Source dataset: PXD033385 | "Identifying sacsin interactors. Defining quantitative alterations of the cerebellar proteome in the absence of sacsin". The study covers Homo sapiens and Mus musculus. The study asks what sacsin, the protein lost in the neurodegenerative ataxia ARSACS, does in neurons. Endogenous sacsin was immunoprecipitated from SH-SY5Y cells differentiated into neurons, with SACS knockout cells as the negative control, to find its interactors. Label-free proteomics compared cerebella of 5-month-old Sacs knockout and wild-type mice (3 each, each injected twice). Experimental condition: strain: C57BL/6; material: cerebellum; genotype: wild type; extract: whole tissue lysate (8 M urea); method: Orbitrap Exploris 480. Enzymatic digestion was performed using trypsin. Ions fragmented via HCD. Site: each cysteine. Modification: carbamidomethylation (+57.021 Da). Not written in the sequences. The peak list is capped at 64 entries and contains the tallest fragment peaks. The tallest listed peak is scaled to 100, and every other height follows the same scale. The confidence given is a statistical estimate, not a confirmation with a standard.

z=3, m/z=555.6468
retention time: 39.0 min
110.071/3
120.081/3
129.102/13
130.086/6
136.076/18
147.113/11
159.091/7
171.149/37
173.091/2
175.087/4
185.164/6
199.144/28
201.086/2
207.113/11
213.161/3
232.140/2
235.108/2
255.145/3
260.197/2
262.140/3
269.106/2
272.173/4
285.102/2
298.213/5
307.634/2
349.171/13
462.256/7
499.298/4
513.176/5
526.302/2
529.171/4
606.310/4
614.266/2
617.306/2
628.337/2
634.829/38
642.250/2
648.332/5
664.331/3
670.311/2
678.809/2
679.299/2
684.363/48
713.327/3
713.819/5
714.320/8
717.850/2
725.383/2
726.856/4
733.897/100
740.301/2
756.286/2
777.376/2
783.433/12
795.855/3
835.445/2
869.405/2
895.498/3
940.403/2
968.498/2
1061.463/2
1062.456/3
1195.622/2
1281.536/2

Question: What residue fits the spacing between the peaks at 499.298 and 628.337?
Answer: Taking the difference yields 129.039, in agreement with glutamate (E), residue mass 129.043.

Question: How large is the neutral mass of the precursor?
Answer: A neutral mass of 1663.919 Da follows from (m/z − 1.00728) × 3.

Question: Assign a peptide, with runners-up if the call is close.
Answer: VVVVGCRGPIEINPR
Certainty: 99%

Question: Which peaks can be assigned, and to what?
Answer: 171.149 (a2); 199.144 (b2); 255.145 (y2-NH3); 272.173 (y2); 298.213 (b3); 499.298 (y4); 526.302 (y9++); 628.337 (y5); 634.829 (y11++); 684.363 (y12++); 725.383 (y13-NH3++); 733.897 (y13++); 783.433 (y14++); 895.498 (y8)

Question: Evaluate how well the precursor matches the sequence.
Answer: m/z (calc) = 555.6470; error = -0.4 ppm.

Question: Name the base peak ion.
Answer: At m/z 733.897: y13++, corresponding to the last 13 residues (VVGCRGPIEINPR), charge 2+.